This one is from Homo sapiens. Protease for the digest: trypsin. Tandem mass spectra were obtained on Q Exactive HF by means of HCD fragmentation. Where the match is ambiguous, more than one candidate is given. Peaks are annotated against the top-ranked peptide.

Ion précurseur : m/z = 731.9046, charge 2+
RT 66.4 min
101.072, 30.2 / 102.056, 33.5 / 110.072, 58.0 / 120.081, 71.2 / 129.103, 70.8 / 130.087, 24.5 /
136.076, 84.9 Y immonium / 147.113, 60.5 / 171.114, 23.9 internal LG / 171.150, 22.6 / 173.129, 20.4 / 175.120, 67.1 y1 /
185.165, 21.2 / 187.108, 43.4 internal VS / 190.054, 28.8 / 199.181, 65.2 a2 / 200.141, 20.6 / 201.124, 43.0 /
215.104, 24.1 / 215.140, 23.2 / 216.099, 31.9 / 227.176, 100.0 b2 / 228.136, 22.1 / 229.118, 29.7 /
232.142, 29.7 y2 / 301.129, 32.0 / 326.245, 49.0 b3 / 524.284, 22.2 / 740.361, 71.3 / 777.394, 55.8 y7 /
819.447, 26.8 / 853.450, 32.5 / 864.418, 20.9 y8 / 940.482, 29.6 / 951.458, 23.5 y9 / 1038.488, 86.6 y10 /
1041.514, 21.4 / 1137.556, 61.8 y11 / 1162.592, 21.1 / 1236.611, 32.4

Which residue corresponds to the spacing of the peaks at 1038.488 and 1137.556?
It works out to 99.068, which fits valine (V) (residue mass 99.068).

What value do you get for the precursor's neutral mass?
1461.795 Da, i.e. (m/z − 1.00728) × 2.

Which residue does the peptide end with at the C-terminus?
The residue is arginine (R).

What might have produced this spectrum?
LLVVSSSPYLGDGR (0.99)